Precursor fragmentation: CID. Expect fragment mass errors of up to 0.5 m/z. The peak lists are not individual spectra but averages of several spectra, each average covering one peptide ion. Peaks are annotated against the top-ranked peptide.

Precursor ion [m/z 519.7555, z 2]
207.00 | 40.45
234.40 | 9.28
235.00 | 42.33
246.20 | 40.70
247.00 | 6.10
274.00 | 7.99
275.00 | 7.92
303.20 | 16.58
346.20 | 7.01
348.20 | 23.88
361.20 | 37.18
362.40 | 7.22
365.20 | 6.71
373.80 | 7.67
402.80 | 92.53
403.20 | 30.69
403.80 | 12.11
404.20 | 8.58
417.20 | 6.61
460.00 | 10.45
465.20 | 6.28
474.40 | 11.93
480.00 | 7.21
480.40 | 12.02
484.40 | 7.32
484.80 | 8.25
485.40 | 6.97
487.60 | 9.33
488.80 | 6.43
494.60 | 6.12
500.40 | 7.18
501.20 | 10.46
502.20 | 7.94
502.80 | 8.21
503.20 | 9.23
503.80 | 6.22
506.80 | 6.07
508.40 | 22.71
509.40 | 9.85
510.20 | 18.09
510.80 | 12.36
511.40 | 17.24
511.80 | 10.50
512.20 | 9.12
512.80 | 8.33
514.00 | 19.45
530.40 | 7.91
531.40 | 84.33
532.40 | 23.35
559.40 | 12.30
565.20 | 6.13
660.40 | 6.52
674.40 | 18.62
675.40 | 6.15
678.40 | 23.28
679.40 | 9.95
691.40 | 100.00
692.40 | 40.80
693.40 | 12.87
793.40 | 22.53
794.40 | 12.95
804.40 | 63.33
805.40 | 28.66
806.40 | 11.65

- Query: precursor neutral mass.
  The neutral mass is 1037.496 Da, from (m/z − 1.00728) × 2.

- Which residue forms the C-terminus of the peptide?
  Arginine (R)

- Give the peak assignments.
  - 246.20: y2 +AR
- 361.20: y3 +D
- 474.40: y4 +L
- 531.40: y5 +G
- 691.40: y6 +C(cam)
- 346.20: y6++
- 804.40: y7 +L
- 402.80: y7++
- 484.40: y8++ +Y
- 235.00: b2 +AY
- 348.20: b3 +L
- 508.40: b4 +C(cam)
- 565.20: b5 +G
- 678.40: b6 +L
- 793.40: b7 +D
- 660.40: b6-H2O
- 510.80: p-H2O++
- 362.40: y3 iso1
- 509.40: b4 iso1
- 532.40: y5 iso1
- 679.40: b6 iso1
- 692.40: y6 iso1
- 794.40: b7 iso1
- 805.40: y7 iso1

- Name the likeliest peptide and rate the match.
  1) AYLC(cam)GLDAR | firm, 99%

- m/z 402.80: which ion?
  That's y7++ at m/z 402.80, in other words the last 7 residues (LCGLDAR), charge 2+.